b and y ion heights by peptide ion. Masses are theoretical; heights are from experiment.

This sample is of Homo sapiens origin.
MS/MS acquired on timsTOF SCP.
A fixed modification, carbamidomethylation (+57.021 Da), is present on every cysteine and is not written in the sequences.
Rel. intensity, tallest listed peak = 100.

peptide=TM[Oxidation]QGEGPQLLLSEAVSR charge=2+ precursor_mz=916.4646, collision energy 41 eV
m=432.257 h=100 y4;
m=361.219 h=86 y3;
m=434.170 h=78 b4;
m=262.151 h=73 y2;
m=1398.759 h=59 y13;
m=377.149 h=57 b3;
m=648.331 h=52 y6;
m=874.499 h=43 y8;
m=620.234 h=42 b6;
m=563.213 h=38 b5;
m=761.415 h=38 y7;
m=561.299 h=37 y5;
m=958.430 h=33 b9;
m=717.287 h=22 b7;
m=1184.598 h=17 b11;
m=1212.695 h=15 y11

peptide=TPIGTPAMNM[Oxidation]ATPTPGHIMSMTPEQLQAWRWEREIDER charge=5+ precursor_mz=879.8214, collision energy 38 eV
m=409.212 h=100 y6^2;
m=304.162 h=81 y2;
m=773.381 h=66 y11^2;
m=470.261 h=66 b5;
m=769.391 h=63 b8;
m=883.434 h=56 b9;
m=369.213 h=40 b4;
m=638.351 h=38 b7;
m=532.273 h=36 y4;
m=312.192 h=28 b3

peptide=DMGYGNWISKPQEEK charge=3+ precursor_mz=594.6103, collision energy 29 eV
m=658.336 h=100 y11^2;
m=768.378 h=99 y13^2;
m=572.803 h=75 y9^2;
m=304.096 h=69 b3;
m=479.764 h=68 y8^2;
m=845.436 h=59 y7;
m=638.224 h=59 b6;
m=739.867 h=55 y12^2;
m=629.825 h=51 y10^2;
m=630.309 h=47 y5;
m=467.159 h=46 b4;
m=276.155 h=45 y2;
m=247.075 h=44 b2;
m=379.706 h=44 y6^2;
m=824.303 h=36 b7;
m=1144.600 h=33 y9;
m=758.404 h=31 y6;
m=958.520 h=27 y8;
m=524.181 h=25 b5

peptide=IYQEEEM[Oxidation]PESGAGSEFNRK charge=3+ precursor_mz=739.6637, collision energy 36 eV
m=405.213 h=100 b3;
m=483.244 h=90 y9^2;
m=419.214 h=86 y7^2;
m=526.760 h=85 y10^2;
m=970.918 h=81 y17^2;
m=906.889 h=79 y16^2;
m=1035.939 h=77 b18^2;
m=639.807 h=74 y12^2;
m=277.155 h=72 b2;
m=663.298 h=72 b5;
m=780.400 h=72 y6;
m=842.368 h=67 y15^2;
m=534.256 h=66 b4;
m=1052.450 h=63 y18^2;
m=837.421 h=62 y7;
m=777.846 h=61 y14^2;
m=965.480 h=54 y9;
m=1052.512 h=52 y10;
m=1036.429 h=50 b8;
m=713.325 h=47 y13^2;
m=939.376 h=47 b7;
m=564.325 h=44 y4;
m=693.368 h=42 y5;
m=908.458 h=41 y8;
m=792.341 h=40 b6;
m=1181.555 h=38 y11;
m=1165.472 h=34 b9

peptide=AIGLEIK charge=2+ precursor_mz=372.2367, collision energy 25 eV
m=559.345 h=100 y5;
m=672.429 h=99 y6;
m=260.197 h=84 y2;
m=389.239 h=73 y3;
m=502.324 h=51 y4

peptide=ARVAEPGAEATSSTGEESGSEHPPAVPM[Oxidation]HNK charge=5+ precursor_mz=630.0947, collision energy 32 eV
m=527.294 h=100 b5;
m=642.303 h=46 y5;
m=376.706 h=33 b8^2;
m=341.188 h=33 b7^2;
m=327.214 h=32 b3;
m=681.368 h=30 b7;
m=503.761 h=30 y9^2;
m=398.215 h=29 y3;
m=476.746 h=28 b10^2;
m=636.811 h=27 y11^2;
m=881.448 h=27 b9;
m=545.250 h=27 y4;
m=321.655 h=27 y5^2;
m=816.875 h=26 y15^2;
m=708.838 h=25 y13^2;
m=570.786 h=23 b12^2;
m=752.354 h=21 y14^2;
m=909.907 h=19 y17^2;
m=952.485 h=19 b10;
m=1003.947 h=19 y19^2;
m=441.227 h=18 b9^2;
m=909.461 h=17 y8;
m=752.405 h=16 b8;
m=1140.564 h=15 b12;
m=960.431 h=15 y18^2;
m=1006.514 h=15 y9;
m=398.251 h=14 b4;
m=881.397 h=11 y16^2;
m=624.346 h=8 b6

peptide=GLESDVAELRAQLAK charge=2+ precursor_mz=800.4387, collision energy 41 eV
m=331.234 h=100 y3;
m=502.214 h=78 b5;
m=672.320 h=78 b7;
m=300.155 h=77 b3;
m=928.557 h=70 y8;
m=459.293 h=68 y4;
m=999.595 h=67 y9;
m=1213.690 h=58 y11;
m=530.330 h=50 y5;
m=387.187 h=49 b4;
m=1269.643 h=45 b12;
m=1098.663 h=45 y10;
m=601.283 h=44 b6;
m=799.515 h=15 y7

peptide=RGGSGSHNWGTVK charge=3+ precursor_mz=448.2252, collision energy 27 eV
m=470.213 h=100 b9^2;
m=377.173 h=99 b8^2;
m=415.205 h=90 b5;
m=502.237 h=87 b6;
m=704.373 h=83 y6;
m=347.229 h=83 y3;
m=421.219 h=71 y7^2;
m=498.723 h=71 b10^2;
m=753.339 h=70 b8;
m=549.247 h=67 b11^2;
m=639.296 h=58 b7;
m=404.250 h=55 y4;
m=271.151 h=47 b3;
m=590.330 h=46 y5;
m=246.181 h=6 y2